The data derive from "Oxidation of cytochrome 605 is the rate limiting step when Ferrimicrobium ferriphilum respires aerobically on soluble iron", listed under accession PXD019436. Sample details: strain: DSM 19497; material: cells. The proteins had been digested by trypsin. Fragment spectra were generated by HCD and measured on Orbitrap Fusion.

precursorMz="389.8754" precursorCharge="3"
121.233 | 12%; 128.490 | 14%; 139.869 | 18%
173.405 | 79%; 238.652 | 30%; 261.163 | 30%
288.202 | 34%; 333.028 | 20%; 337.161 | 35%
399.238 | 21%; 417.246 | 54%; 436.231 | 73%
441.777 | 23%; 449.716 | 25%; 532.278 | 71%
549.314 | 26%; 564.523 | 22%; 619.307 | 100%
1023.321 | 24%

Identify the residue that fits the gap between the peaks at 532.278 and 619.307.
Taking the difference yields 87.029, in agreement with serine (S), residue mass 87.032.

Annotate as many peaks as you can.
288.202,y2 +IR
417.246,y3 +Q[Deamidated]
532.278,y4 +D
619.307,y5 +S
337.161,b4
436.231,b5 +V
549.314,b6 +L
399.238,y3-H2O

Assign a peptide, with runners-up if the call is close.
AAHGVLSDQ[Deamidated]IR
Estimated probability: 99%
Close rivals: -

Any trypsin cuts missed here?
No.

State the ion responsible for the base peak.
Ion y5 is the peak at m/z 619.307: the last 5 residues (SDQIR), charge 1+.

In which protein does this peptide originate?
Acyl-CoA dehydrogenase (mmgC2, A0A0D8FX33), residues 11 to 21.